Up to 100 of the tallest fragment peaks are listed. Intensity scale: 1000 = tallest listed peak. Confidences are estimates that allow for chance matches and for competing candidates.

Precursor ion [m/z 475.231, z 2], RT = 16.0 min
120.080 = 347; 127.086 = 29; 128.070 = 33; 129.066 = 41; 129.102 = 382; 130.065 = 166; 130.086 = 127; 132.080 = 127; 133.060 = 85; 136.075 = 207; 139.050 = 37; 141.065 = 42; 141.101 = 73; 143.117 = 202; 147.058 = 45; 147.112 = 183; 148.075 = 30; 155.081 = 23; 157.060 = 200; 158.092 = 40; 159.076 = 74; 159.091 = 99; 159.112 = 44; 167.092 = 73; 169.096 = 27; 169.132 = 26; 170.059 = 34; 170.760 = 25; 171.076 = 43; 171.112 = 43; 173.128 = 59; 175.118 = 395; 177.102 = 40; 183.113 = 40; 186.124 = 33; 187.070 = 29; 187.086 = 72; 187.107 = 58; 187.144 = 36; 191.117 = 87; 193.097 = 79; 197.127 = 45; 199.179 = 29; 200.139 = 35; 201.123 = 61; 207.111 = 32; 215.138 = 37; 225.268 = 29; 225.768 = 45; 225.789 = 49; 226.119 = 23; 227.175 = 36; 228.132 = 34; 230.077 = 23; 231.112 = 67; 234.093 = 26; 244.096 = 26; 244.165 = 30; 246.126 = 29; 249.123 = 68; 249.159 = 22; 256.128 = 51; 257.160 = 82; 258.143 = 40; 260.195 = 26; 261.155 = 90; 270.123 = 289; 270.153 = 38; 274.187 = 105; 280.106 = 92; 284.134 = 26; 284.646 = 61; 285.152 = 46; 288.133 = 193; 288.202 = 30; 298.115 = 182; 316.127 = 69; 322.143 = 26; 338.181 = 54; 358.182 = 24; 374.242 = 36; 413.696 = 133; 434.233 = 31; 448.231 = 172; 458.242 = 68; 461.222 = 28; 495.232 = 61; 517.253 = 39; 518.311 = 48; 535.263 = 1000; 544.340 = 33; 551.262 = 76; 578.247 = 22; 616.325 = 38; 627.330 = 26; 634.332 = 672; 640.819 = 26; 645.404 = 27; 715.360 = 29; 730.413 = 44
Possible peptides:
1. EWVSC[Propionamide]VR	90%
Chemical formula: C41H64N12O12S
Calculated monoisotopic mass: 948.4487 Da
Intensity explained: 35%
Cleavages seen: 5 of 6
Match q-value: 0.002
Observed mass: 948.447 Da
Order taken from the database: E1-W2
Peak labels: 158.092 (y1-NH3); 159.091 (Imm-W); 175.118 (y1); 257.160 (y2-NH3); 274.187 (y2); 288.133 (a2); 298.115 (b2-H2O); 316.127 (b2); 448.231 (y3); 517.253 (y4-H2O); 535.263 (y4); 616.325 (y5-H2O); 634.332 (y5)

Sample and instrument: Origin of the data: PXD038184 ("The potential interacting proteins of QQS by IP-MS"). Origin (species): Arabidopsis thaliana. Sample details: material: anthers; time: flower stage 12-15; extract: immunoprecipitate. Digest: trypsin. Spectra from LTQ, fragmentation method HCD.